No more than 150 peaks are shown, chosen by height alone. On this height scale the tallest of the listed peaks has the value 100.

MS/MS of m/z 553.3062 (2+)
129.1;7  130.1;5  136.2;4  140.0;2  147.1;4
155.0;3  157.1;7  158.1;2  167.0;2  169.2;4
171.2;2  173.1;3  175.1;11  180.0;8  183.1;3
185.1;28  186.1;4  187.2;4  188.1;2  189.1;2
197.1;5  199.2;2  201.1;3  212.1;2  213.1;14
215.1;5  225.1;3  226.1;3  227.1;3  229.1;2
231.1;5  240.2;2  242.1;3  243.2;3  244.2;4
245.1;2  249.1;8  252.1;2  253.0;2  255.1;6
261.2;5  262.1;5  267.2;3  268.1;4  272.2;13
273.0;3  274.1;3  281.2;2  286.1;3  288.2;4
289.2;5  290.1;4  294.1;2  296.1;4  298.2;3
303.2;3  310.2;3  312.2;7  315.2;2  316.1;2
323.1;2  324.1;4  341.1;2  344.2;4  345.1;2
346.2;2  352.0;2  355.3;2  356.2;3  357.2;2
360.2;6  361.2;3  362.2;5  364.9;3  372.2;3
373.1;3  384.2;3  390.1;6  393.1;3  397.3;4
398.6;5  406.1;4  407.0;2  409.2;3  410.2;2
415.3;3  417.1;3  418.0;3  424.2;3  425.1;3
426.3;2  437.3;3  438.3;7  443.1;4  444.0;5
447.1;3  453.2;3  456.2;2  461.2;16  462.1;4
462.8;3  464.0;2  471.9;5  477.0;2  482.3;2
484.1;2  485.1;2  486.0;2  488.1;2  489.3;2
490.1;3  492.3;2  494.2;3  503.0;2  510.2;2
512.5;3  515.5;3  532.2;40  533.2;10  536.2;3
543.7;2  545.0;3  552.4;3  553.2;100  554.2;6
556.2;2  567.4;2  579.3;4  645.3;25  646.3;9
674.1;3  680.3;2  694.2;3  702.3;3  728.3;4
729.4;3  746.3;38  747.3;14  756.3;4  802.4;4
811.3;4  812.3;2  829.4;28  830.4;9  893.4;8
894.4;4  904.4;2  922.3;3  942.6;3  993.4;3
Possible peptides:
1. VLM[+15.9949]TLAAQSR, 99%
Molecular formula: C46H84N14O15S
Precursor error: +1.6 ppm
Share of listed intensity explained: 30%
Backbone bonds with an ion: 7 of 9
Neutral mass: 1104.598 Da
Explained peaks:
y1-H2O: 157.1
y1: 175.1
a2: 185.1
b2: 213.1
y2: 262.1
b3: 360.2
y3-H2O: 372.2
y3: 390.1
y4 or b4: 461.2
y5: 532.2
y5 13C: 533.2
y6: 645.3
y6 13C: 646.3
y7-H2O: 728.3
y7: 746.3
y7 13C: 747.3
y8: 893.4
y8 13C: 894.4

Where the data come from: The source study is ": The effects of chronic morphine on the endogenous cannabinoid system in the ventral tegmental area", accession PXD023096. The biological source of the sample is Rattus norvegicus. Recorded for this sample: strain: Sprague Dawley; material: ventral tegmental area tissue; extract: RIPA lysate, SDS-PAGE in-gel trypsin digest. Instrument | Orbitrap Fusion Lumos. MS2 resolution: low (0.5 m/z tolerance).